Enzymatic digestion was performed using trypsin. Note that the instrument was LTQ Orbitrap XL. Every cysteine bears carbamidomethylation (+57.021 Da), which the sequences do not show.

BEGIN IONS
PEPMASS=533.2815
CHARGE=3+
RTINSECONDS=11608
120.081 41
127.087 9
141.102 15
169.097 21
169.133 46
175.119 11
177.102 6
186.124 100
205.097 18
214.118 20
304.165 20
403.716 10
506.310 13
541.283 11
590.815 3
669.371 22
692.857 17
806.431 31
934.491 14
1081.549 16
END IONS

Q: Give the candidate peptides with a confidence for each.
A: NVGFVFQHYALFR, 0.99

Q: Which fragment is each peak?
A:
175.119 y1
506.310 y4
669.371 y5
806.431 y6
403.716 y6++
934.491 y7
1081.549 y8
541.283 y8++
590.815 y9++
692.857 y11++
214.118 b2
186.124 a2
177.102 int. GF-CO
205.097 int. GF
304.165 int. VGF
120.081 imm. F

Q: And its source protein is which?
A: Sulfate/thiosulfate import ATP-binding protein CysA (cysA, Q88CL2), residues 75 to 87.

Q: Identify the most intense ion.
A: The signal at m/z 186.124 corresponds to a2, namely the first 2 residues (NV), charge 1+, minus CO.

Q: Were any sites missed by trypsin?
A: No, none.

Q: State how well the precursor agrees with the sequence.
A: The calculated m/z equals 533.2807; accordingly, the error equals +1.6 ppm.